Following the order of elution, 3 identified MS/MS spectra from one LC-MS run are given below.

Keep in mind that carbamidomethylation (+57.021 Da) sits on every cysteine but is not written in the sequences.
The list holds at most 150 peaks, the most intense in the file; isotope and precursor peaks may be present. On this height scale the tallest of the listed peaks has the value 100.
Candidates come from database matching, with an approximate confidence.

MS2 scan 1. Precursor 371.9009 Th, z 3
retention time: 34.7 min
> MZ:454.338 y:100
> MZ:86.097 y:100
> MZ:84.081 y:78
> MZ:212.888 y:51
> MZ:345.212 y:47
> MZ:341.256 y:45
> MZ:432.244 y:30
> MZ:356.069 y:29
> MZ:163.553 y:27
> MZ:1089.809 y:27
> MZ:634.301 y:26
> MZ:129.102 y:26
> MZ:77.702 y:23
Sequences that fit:
* KLVIVESPTK [90%]
Modified residues: none | Cleavages seen: 4 of 9 | Precursor neutral mass: 1112.681 Da
Assignments: [(345.212, "y3"), (432.244, "y4"), (341.256, "b3"), (454.338, "b4"), (129.102, "y1-H2O"), (84.081, "imm. K-NH3"), (86.097, "imm. L/I")]

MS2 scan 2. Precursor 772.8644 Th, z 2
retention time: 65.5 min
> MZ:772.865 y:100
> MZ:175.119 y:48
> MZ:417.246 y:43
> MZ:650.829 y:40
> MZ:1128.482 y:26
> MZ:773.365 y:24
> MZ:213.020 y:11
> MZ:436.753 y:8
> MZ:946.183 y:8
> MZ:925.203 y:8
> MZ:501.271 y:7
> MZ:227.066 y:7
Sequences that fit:
* (+42.01)-SDSPDEIRADIER [90%]
Modified residues: acetylation on the N-terminus | Cleavages seen: 5 of 12 | Precursor neutral mass: 1543.714 Da
Assignments: [(175.119, "y1"), (417.246, "y3"), (436.753, "y7(2+)"), (501.271, "y8(2+)"), (650.829, "y11(2+)"), (1128.482, "b10"), (227.066, "b2-H2O"), (772.865, "precursor(2+)"), (773.365, "precursor(2+) iso1")]

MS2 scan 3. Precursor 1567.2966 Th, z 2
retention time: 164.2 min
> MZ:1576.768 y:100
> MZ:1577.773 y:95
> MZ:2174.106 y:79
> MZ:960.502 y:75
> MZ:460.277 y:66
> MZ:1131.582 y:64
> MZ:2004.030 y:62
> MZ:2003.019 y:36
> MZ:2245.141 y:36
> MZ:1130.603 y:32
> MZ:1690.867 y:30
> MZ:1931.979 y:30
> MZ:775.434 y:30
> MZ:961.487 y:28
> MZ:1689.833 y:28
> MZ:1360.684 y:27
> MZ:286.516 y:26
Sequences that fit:
* AFTNDEVLAGLAELITDETGINASEVALEK [90%]
Modified residues: none | Cleavages seen: 8 of 29 | Precursor neutral mass: 3132.579 Da
Assignments: [(460.277, "y4"), (960.502, "y9"), (1130.603, "y11"), (1360.684, "y13"), (1576.768, "y15"), (1689.833, "y16"), (1931.979, "y18"), (2003.019, "y19"), (1131.582, "b11"), (2174.106, "b21"), (1577.773, "y15 iso1"), (2004.030, "y19 iso1")]

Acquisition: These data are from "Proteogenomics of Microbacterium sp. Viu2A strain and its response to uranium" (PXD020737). The biological material was derived from Microbacterium sp. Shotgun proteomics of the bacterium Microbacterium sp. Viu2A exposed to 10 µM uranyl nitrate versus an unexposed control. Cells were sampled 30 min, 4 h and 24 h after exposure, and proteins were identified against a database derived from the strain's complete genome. Conditions of this sample: strain: Viu2A. The digesting enzyme was trypsin. Which instrument? Q Exactive HF.